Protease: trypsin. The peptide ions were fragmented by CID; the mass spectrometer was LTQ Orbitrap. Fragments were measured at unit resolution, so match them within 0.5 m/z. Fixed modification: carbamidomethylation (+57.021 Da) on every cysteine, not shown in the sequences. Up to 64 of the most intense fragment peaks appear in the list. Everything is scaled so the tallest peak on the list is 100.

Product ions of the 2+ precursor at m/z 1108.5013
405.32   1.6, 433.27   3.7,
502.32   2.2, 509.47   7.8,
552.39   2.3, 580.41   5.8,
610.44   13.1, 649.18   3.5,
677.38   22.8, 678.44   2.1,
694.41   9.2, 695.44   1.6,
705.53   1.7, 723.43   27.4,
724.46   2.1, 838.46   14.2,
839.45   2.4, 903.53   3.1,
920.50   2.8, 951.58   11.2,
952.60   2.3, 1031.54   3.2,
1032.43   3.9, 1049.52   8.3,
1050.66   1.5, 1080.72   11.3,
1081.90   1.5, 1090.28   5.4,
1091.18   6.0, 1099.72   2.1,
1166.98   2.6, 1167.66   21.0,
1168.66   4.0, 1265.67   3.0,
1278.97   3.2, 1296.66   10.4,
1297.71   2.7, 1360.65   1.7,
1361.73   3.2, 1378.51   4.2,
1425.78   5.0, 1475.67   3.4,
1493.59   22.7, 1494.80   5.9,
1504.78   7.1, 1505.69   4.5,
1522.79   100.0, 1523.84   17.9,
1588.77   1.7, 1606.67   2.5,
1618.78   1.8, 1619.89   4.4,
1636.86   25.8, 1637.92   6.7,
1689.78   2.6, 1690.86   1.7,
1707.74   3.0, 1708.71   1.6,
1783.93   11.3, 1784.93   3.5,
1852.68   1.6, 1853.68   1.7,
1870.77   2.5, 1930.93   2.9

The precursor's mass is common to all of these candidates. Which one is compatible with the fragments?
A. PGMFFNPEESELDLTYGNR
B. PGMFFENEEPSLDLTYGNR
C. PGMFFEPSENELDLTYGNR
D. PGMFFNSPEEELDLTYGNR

PGMFFNPEESELDLTYGNR (A).

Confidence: firm
Fragment matches: y13 (1522.79); y6 (723.43); y14 (1636.86); b6-NH3 (677.38); b13 (1493.59); y10 (1167.66); y13 13C (1523.84); y7 (838.46); y5 (610.44); y9 (1080.72); y15 (1783.93); y8 (951.58); y11 (1296.66); b6 (694.41); b9 (1049.52); y4 (509.47); y13-H2O (1504.78); y14 13C (1637.92); b5 (580.41); y12 (1425.78); y14-NH3 (1619.89); y10 13C (1168.66); b9-NH3 (1032.43); b4 (433.27); y15 13C (1784.93); b13-H2O (1475.67); b12-NH3 (1361.73); b8-NH3 (903.53); b11 (1265.67); b15 (1707.74); y16 (1930.93); b8 (920.50); y11 13C (1297.71); b15-H2O (1689.78); b14 (1606.67); b16 (1870.77); y7 13C (839.45); y8 13C (952.60); a5 (552.39); b6-NH3 13C (678.44); precursor-H2O²⁺ (1099.72); y6 13C (724.46); y14-H2O (1618.78); b12-H2O (1360.65); b14-H2O (1588.77); b6 13C (695.44); b15 13C (1708.71); a4 (405.32); b9 13C (1050.66); y9 13C (1081.90)